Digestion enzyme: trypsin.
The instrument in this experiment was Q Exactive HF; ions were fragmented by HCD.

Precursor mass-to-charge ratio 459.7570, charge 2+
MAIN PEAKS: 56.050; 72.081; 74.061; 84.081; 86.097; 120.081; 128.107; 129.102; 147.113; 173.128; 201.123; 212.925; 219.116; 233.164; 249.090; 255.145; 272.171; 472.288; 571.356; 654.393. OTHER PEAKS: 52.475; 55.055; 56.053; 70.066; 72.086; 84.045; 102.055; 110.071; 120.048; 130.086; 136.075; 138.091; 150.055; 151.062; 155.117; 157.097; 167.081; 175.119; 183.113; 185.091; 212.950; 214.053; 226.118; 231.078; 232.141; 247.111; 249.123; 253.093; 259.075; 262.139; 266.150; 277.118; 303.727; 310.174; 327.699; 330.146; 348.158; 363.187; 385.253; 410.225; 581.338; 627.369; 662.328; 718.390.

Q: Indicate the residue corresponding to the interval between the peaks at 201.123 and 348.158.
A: Observed 147.035, residue mass 147.035, matched to methionine (M) with oxidation.

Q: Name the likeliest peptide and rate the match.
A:
  VTM[Oxidation]VSIPR (0.99)

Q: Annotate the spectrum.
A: 70.066 -> imm P; 72.081 -> imm V; 74.061 -> imm T; 86.097 -> imm L/I; 173.128 -> a2; 175.119 -> y1; 183.113 -> b2-H2O; 201.123 -> b2; 219.116 -> int M[Oxidation]V-CO; 231.078 -> int TM[Oxidation]-H2O; 247.111 -> int M[Oxidation]V; 249.090 -> int TM[Oxidation]; 255.145 -> y2-NH3; 272.171 -> y2; 330.146 -> b3-H2O; 348.158 -> b3; 385.253 -> y3; 410.225 -> y7(2+); 472.288 -> y4; 571.356 -> y5; 654.393 -> y6-CH4SO; 718.390 -> y6

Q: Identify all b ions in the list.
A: b2 and b3.

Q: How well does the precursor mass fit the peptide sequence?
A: m/z calculated: 459.7575. Resulting error: -1.1 ppm.

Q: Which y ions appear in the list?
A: y1, y2, y3, y4, y5, y6 and y7.

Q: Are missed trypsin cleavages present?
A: Zero.